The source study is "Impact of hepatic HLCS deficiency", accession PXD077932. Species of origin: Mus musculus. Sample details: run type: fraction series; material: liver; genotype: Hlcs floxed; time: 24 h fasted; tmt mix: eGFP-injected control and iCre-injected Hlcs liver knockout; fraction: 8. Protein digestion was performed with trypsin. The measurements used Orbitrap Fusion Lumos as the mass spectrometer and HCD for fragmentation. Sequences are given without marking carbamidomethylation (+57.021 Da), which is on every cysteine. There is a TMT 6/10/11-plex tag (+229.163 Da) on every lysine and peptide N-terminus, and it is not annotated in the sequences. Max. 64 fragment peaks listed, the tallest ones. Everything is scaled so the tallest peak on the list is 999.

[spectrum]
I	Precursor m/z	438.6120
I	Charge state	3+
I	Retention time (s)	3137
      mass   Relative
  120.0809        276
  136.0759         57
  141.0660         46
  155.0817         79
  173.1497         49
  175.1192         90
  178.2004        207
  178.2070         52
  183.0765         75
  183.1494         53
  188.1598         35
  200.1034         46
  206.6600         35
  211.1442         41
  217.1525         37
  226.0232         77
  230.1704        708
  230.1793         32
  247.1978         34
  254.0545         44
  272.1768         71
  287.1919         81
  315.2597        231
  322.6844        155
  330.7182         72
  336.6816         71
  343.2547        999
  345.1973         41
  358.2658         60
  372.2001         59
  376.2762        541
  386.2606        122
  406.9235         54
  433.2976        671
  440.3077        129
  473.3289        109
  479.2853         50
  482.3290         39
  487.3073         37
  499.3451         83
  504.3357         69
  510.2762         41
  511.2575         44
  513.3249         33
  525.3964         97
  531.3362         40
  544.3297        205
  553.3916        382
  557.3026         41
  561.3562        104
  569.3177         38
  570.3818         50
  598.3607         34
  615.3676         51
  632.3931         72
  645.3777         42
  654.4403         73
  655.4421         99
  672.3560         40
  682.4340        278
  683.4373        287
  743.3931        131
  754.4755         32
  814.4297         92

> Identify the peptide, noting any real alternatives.
LPLEAQGK, 99%

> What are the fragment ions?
{"internal-PL-CO": 183.1494, "internal-AQ": 200.1034, "internal-PL": 211.1442, "y2++": 217.1525, "whole tag": 230.1704, "a1+": 315.2597, "b1+": 343.2547, "y1-H2O+": 358.2658, "y1+": 376.2762, "y2+": 433.2976, "b2+": 440.3077, "a3+": 525.3964, "y3-NH3+": 544.3297, "b3+": 553.3916, "y3+": 561.3562, "y4-NH3+": 615.3676, "y4+": 632.3931, "a4+": 654.4403, "b4+": 682.4340}

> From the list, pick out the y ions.
y1, y2, y3 and y4.